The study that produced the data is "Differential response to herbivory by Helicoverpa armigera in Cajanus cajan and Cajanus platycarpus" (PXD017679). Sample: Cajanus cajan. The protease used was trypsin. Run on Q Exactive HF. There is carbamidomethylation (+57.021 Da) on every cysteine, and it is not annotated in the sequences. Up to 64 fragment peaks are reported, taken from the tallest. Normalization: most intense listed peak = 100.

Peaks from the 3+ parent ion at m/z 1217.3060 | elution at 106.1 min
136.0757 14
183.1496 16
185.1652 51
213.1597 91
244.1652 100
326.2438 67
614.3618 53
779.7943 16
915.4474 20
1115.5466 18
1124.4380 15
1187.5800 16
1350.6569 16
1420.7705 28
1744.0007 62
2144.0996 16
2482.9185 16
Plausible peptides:
  VLLVGTDTSCYIGKPIVTNAVVYATVEEQGLDPK, 60%
Observed mass: 3648.896 Da
Explained peaks:
- 136.08: imm Y
- 185.17: a_2+
- 213.16: b_2+
- 244.17: y_2+
- 326.24: b_3+
- 915.45: y_8+